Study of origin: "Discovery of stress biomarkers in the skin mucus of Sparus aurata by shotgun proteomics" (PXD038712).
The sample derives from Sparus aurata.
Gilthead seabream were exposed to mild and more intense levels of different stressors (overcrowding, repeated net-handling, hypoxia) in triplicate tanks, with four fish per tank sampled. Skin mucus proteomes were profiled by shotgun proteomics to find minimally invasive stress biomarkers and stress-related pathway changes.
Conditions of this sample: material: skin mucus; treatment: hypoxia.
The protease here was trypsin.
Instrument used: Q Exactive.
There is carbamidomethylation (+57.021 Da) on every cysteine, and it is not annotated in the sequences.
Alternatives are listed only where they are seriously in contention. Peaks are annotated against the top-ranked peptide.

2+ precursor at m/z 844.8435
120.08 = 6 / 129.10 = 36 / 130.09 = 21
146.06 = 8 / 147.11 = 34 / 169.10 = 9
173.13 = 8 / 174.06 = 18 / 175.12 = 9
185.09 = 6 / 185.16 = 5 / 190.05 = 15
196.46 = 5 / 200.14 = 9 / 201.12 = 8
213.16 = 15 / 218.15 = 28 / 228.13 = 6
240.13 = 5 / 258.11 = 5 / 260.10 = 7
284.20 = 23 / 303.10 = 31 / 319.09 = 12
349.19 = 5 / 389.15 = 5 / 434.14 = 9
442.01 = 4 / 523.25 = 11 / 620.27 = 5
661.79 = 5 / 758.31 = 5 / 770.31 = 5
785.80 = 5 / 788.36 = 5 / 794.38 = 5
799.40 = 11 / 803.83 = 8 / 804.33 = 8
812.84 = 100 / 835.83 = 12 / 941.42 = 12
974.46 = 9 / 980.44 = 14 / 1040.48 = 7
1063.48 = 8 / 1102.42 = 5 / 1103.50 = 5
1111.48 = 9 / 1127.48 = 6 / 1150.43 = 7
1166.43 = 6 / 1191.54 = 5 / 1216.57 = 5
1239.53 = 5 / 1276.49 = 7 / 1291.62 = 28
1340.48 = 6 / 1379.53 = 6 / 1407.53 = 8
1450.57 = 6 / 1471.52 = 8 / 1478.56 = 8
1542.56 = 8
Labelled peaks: 129.10 -> y1-H2O, 130.09 -> y1-NH3, 146.06 -> a1, 147.11 -> y1, 174.06 -> b1, 200.14 -> y2-H2O, 201.12 -> y2-NH3, 218.15 -> y2, 303.10 -> b2, 349.19 -> y3, 523.25 -> y5, 620.27 -> y11^2, 758.31 -> y13^2, 794.38 -> y7, 812.84 -> parent-CH4SO^2, 835.83 -> parent-H2O^2, 980.44 -> y9, 1102.42 -> b9-CH4SO, 1111.48 -> y10, 1166.43 -> b9, 1239.53 -> y11, 1276.49 -> b11-CH4SO, 1340.48 -> b11, 1407.53 -> b12-CH4SO, 1471.52 -> b12, 1478.56 -> b13-CH4SO, 1542.56 -> b13
Candidates, best first:
* (+42.01)-MEM(+15.99)QMGERDSSMAK | 60%
* (+42.01)-MEMQM(+15.99)GERDSSMAK | 30%
* (+42.01)-M(+15.99)EMQMGERDSSMAK | 5%
The peaks do not settle the modification site.
Protein match: Junction plakoglobin a (JUP, A0A671TTF4)
Position in protein: 1-14
Precursor neutral mass: 1687.672 Da